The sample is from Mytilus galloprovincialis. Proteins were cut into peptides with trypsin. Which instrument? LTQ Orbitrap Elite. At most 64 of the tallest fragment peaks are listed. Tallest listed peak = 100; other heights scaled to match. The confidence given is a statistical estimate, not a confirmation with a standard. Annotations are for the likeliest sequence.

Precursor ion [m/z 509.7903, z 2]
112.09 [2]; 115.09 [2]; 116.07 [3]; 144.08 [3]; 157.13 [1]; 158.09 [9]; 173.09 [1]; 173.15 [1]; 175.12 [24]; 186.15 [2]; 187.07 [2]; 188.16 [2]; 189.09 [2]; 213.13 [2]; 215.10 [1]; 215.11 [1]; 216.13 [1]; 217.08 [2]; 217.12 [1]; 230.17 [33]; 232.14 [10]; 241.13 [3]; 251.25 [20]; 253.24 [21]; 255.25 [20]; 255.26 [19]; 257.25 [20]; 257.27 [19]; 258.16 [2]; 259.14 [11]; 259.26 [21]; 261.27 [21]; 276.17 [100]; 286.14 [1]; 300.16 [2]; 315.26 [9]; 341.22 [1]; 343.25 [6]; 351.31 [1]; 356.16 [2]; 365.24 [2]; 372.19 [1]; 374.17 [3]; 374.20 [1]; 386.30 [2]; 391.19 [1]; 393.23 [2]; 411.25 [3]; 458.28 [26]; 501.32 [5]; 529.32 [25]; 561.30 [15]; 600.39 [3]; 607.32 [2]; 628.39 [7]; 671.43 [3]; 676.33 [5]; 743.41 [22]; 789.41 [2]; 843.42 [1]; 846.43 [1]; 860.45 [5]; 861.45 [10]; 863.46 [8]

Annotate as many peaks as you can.
175.12 = y1, 276.17 = y2, 391.19 = y3, 561.30 = y5, 676.33 = y6, 343.25 = b1, 458.28 = b2, 529.32 = b3, 628.39 = b4, 743.41 = b5, 158.09 = y1-NH3, 258.16 = y2-H2O, 259.14 = y2-NH3, 374.17 = y3-NH3, 315.26 = a1, 501.32 = a3, 600.39 = a4, 187.07 = internal-DA, 189.09 = internal-DT-CO, 215.10 = internal-VD, 217.08 = internal-DT, 286.14 = internal-DAV, 112.09 = immonium R-NH3, 230.17 = tag ion

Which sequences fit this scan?
[+229.1629]-IDAVDTR
P(correct): 99%

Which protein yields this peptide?
Cadherin EGF LAG seven-pass G-type receptor 1 (MGAL_10B058960, A0A8B6F1B6), residues 3146 to 3152.

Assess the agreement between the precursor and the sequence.
With a calculated m/z of 509.7902, the error comes to +0.3 ppm.

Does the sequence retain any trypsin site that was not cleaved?
It has none.

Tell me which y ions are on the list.
y1, y2, y3, y5 and y6.